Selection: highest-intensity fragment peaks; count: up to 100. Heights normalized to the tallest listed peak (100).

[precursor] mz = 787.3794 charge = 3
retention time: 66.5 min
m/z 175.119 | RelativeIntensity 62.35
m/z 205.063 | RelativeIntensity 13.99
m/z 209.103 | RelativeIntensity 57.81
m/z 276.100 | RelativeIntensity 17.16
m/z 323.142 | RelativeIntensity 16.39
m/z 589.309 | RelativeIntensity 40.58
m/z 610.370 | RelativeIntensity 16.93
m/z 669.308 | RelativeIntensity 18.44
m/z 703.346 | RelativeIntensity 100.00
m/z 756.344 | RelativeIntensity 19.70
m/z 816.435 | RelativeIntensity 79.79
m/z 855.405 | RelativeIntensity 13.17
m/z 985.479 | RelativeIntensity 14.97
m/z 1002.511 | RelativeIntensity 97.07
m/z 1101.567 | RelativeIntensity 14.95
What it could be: {"AHNFAQSVEAGM(+15.99)VWLNSNNVR": 0.99}
Modified residues: oxidation on M12; Molecular formula: C101H154N32O32S; Monoisotopic mass: 2359.1128 Da; Mass error: +1.5 ppm; Explained intensity: 97%; Backbone bonds with an ion: 11 of 20; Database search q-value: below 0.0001; Protein match: 5-carboxymethyl-2-hydroxymuconate semialdehyde dehydrogenase (hpaE, A0AAJ6ASF2); Position in protein: 431-451; Precursor neutral mass: 2359.116 Da; Order not shown by the fragments: A1-H2, F4-Q6, E9-M12, S17-V20
Fragment annotation: 175.12 is y1, 205.06 is internal GM(+15.99), 209.10 is b2, 276.10 is internal AGM(+15.99), 323.14 is b3, 589.31 is y5, 669.31 is b6, 703.35 is y6, 756.34 is b7, 816.44 is y7, 855.41 is b8, 985.48 is y8-NH3, 1002.51 is y8, 1101.57 is y9

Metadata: The sample material stems from Microbacterium sp. Sample conditions: strain: HG3. Proteolysis was carried out with trypsin. Run on Q Exactive HF.